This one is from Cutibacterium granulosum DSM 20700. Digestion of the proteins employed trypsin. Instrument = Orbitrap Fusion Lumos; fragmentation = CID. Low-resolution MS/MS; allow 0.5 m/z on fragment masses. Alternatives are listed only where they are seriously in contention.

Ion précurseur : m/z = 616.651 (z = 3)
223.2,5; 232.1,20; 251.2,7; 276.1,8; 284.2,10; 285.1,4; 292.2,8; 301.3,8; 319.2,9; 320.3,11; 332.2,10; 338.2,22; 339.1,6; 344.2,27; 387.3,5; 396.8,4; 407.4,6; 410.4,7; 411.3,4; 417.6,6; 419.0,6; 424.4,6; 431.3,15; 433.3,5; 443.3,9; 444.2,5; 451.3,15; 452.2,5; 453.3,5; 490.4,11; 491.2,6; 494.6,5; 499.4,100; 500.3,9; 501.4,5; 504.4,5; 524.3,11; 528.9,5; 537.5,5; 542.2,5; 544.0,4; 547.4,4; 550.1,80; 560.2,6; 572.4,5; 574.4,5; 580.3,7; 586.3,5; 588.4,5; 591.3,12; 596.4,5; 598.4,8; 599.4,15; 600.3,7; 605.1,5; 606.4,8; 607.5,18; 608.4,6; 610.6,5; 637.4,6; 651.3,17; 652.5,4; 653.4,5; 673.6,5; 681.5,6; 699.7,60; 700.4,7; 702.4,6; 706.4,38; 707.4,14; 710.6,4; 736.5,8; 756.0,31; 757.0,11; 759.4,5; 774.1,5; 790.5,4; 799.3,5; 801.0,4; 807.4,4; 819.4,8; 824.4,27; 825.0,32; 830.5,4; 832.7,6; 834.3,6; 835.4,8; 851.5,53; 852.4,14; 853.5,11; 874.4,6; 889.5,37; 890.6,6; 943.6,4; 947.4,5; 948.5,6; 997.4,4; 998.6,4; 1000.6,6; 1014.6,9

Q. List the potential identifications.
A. TVHIGEVDYKDTAMLR
Conf.: almost certain

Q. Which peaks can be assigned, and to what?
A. b6++ = 319.2, b3-H2O = 320.3, b3 = 338.2, b4-H2O = 433.3, b4 = 451.3, b4 M+1 = 452.2, y8++ = 499.4, y14+++ = 550.1, y5 = 591.3, y10++ = 606.4, b6 = 637.4, y12++ = 699.7, y6 = 706.4, y6 M+1 = 707.4, b7 = 736.5, y13++ = 756.0, y14++ = 824.4, b8 = 851.5, b8 M+1 = 852.4, y8 = 997.4, b9 = 1014.6

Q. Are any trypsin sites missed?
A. Missed sites: 1, after K10.

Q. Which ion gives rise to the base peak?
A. m/z 499.4 is due to y8++, that is, the last 8 residues (YKDTAMLR), charge 2+.

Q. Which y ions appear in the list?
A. y5, y6, y8, y10, y12, y13 and y14.

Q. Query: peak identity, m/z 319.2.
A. The peak at m/z 319.2 comes from b6++, that is, the first 6 residues (TVHIGE), charge 2+.